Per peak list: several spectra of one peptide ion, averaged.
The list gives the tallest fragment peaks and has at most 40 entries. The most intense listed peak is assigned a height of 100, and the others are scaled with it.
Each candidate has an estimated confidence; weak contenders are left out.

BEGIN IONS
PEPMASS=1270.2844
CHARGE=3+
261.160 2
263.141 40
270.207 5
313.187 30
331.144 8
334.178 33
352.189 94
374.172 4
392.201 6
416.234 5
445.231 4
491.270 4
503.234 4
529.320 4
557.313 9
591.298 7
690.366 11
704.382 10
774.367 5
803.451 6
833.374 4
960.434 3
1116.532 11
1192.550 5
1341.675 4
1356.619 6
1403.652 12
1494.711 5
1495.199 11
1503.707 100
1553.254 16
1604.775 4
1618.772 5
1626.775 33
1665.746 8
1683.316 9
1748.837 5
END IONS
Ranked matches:
* IAQMIFVPVVQAEFNLVEDFDATDRGEGGFGHSGR (90%)
Molecular formula: C169H254N46O53S | Backbone bonds with an ion: 10 of 34 | Protein match: Deoxyuridine 5'-triphosphate nucleotidohydrolase (dut, P06968) | Protein positions: 117-151 | Stretches of unproven order: I1-Q3, P8-D19, F20-D21, A22-D24, G26-E27, G28-R35
Matched peaks: y8 = 774.367, y10 = 960.434, y11 = 1116.532, y14 = 1403.652, y16 = 1665.746, y16²⁺ = 833.374, y28²⁺ = 1503.707, y29²⁺ = 1553.254, y30²⁺ = 1626.775, y31²⁺ = 1683.316, y32²⁺ = 1748.837, b3 = 313.187, b5 = 557.313, b6 = 704.382, b7 = 803.451, y28-H2O²⁺ = 1494.711, y28-NH3²⁺ = 1495.199, a5 = 529.320, internal-IF = 261.160, internal-AQM = 331.144, internal-MIF = 392.201, internal-MIFV = 491.270

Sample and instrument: The sample material stems from Escherichia coli. Fragmentation mode: HCD.